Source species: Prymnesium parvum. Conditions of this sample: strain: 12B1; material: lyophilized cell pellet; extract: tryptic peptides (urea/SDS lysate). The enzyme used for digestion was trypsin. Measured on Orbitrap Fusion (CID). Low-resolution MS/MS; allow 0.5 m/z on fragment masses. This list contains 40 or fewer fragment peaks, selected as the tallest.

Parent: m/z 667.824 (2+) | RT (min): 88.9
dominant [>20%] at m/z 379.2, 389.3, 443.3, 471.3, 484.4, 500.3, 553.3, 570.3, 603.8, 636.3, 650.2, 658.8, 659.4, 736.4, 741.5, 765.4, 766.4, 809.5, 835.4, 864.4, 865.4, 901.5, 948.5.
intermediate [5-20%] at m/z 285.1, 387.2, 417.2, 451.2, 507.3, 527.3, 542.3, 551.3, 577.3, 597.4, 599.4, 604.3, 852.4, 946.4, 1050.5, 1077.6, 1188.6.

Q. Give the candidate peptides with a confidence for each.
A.
1. IGNWVEEQFGR, probability 99%

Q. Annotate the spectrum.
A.
m/z 285.1: b3
m/z 379.2: y3
m/z 443.3: a4
m/z 471.3: b4
m/z 507.3: y4
m/z 542.3: a5
m/z 553.3: b5-NH3
m/z 570.3: b5
m/z 636.3: y5
m/z 658.8: precursor-H2O(2+)
m/z 765.4: y6
m/z 766.4: y6 iso1
m/z 864.4: y7
m/z 865.4: y7 iso1
m/z 1050.5: y8

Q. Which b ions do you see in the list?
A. b3, b4 and b5.

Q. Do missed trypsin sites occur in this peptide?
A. No site was missed.

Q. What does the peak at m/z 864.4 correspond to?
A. m/z 864.4 = y7; the last 7 residues (VEEQFGR), charge 1+.